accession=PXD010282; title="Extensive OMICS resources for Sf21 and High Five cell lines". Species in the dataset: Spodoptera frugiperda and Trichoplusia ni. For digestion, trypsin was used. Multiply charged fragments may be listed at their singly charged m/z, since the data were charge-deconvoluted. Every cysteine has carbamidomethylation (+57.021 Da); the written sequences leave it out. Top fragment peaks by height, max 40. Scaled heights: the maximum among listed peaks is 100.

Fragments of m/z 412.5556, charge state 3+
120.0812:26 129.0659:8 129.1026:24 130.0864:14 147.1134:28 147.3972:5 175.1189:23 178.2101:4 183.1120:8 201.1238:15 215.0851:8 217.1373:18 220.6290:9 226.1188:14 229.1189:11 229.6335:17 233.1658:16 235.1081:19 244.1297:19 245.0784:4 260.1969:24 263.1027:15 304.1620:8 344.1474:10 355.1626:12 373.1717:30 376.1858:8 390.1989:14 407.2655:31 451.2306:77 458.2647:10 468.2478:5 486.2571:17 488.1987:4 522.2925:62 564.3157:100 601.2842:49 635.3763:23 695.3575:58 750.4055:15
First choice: KDEIDLDFLK (prob. 99%)
PTMs: none; Theoretical neutral mass: 1234.6445 Da; Bonds covered: 8 of 9; Protein match: Gem-associated protein 5-like (LOC113507272, A0A7E5WYK4); Organism: Trichoplusia ni; Neutral mass: 1234.645 Da
Ion assignments: 147.1134 (y1); 260.1969 (y2); 407.2655 (y3); 522.2925 (y4); 635.3763 (y5); 750.4055 (y6); 244.1297 (b2); 373.1717 (b3); 486.2571 (b4); 601.2842 (b5); 129.1026 (y1-H2O); 130.0864 (y1-NH3); 226.1188 (b2-H2O); 355.1626 (b3-H2O); 468.2478 (b4-H2O); 458.2647 (a4); 201.1238 (internal ID-CO); 229.1189 (internal ID); 235.1081 (internal DF-CO); 245.0784 (internal DE); 263.1027 (internal DF); 344.1474 (internal DLD); 376.1858 (internal LDF); 120.0812 (Imm-F)